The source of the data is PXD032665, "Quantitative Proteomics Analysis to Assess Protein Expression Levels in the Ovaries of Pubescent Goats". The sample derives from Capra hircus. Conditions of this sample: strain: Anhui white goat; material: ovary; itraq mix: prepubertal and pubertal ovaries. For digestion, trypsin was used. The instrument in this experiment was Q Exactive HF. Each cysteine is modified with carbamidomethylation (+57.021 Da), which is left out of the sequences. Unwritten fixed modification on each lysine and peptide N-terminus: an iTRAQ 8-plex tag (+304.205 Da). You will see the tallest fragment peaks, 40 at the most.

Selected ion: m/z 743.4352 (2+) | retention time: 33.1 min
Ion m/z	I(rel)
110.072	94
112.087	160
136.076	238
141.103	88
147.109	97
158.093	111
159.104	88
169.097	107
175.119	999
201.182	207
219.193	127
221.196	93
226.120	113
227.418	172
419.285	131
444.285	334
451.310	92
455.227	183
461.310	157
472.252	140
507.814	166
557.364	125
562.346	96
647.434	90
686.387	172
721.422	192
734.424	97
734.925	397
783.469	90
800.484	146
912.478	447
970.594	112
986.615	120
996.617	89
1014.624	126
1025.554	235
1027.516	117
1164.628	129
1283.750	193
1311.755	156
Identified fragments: y(1) +R at 175.119 | y(4) +PAE at 472.252 | y(6) +LT at 686.387 | y(8) +PE at 912.478 | y(9) +L at 1025.554 | b(1) +R at 461.310 | b(4) +LPE at 800.484 | b(6) +LT at 1014.624 | b(6) 2+ at 507.814 | b(9) +PAE at 1311.755 | y(1)-NH3 at 158.093 | y(4)-NH3 at 455.227 | b(2)-NH3 at 557.364 | b(4)-NH3 at 783.469 | b(6)-H2O at 996.617 | precursor-H2O 2+ at 734.424 | precursor-NH3 2+ at 734.925 | int(PA-CO) at 141.103 | int(PA) at 169.097 | immonium R-NH3 at 112.087
Proposed peptide: RLPELTPAER
P(correct): 98%
Chemical formula: C58[13C]7H112N19[15N]O19 | Monoisotopic mass: 1484.8618 Da | Precursor mass error: -4.0 ppm | Explained intensity: 60% | Species: Capra hircus | Observed mass: 1484.856 Da | Residues whose order the peaks leave open: P3-E4, L5-T6, P7-E9